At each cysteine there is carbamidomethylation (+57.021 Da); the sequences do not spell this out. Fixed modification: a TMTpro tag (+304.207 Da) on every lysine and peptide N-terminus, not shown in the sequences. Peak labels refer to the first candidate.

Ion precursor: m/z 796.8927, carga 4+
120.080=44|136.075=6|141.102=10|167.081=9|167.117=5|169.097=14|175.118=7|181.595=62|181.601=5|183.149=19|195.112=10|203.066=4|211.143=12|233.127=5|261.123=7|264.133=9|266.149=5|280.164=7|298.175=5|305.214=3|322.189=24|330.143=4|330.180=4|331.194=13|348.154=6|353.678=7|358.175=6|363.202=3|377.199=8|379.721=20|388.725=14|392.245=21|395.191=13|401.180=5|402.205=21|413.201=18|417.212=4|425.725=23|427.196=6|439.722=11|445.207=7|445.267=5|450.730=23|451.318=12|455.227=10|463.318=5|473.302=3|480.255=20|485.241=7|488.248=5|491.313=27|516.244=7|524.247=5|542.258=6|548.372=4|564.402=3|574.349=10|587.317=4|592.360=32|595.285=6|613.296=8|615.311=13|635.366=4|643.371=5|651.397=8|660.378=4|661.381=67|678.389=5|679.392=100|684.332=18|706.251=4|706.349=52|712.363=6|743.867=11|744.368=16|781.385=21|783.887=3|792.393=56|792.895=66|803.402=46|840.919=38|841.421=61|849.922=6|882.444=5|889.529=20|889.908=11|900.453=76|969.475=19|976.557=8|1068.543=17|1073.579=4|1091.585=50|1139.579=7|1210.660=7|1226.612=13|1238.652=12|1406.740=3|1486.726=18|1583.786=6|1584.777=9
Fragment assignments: 175.12 y1 +R | 480.26 y4 +AFS | 706.35 y6 +PE | 353.68 y6^2+ | 803.40 y7 +P | 402.21 y7^2+ | 900.45 y8 +P | 450.73 y8^2+ | 889.91 y16^2+ | 392.25 b1 +S | 491.31 b2 +V | 592.36 b3 +T | 679.39 b4 +S | 889.53 b6 +PI | 976.56 b7 +S | 1091.59 b8 +D | 1238.65 b9 +F | 1406.74 b11 +PA | 882.44 y8-H2O | 969.48 y9-H3PO4 | 485.24 y9-H3PO4^2+ | 1068.54 y10-H3PO4 | 1139.58 y11-H3PO4 | 1226.61 y12-H3PO4 | 1486.73 y14-H3PO4 | 743.87 y14-H3PO4^2+ | 1583.79 y15-H3PO4 | 840.92 y16-H3PO4^2+ | 473.30 b2-H2O | 574.35 b3-H2O | 661.38 b4-H2O | 1073.58 b8-H2O | 463.32 a2 | 651.40 a4 | 1210.66 a9 | 792.39 p-H2O^4+ | 141.10 int. PA-CO | 167.12 int. PP-CO | 169.10 int. PA | 183.15 int. PI-CO | 195.11 int. PP | 203.07 int. SD | 211.14 int. PI | 233.13 int. PY-CO | 261.12 int. PY | 266.15 int. PAP | 280.16 int. SPI-H2O | 298.18 int. SPI | 330.14 int. PYS-H2O | 348.15 int. PYS | 358.18 int. PPY | 363.20 int. PAPP | 395.19 int. PPEA | 413.20 int. PISD | 445.21 int. PPYS | 455.23 int. PPPY | 516.24 int. PPYSA | 542.26 int. PPPYS | 613.30 int. PPPYSA | 615.31 int. PPYSAV | 120.08 imm. F | 136.08 imm. Y | 305.21 whole tag | 744.37 y14-H3PO4^2+ M+1 | 841.42 y16-H3PO4^2+ M+1 | 1584.78 y15-H3PO4 M+1
Leading candidate: SVTSPISDFPAPPPYSAVS(+79.97)PPPEAFSR
Probability: 99%
Also possible: none close
Mods: phosphorylation on S19 | Calculated monoisotopic mass: 3183.5490 Da | Mass error: -2.3 ppm | Matched intensity: 75% | Protein match: Synaptopodin-2 (Synpo2, Q91YE8) | Taxon: Mus musculus | Stretches of unproven order: P5-I6, P10-A11, P12-S19, P22-E23, A24-S26

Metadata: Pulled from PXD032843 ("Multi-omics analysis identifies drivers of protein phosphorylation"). This one is from Mus musculus. Sample details: strain: Collaborative Cross strains (mixed in multiplex); material: heart; treatment: fasted 6 hours; extract: Fe-NTA phosphopeptide enrichment; multiplexed samples: male and female mice of 58 Collaborative Cross strains plus pooled reference. Protein cleavage by trypsin. The experiment used HCD for fragmentation.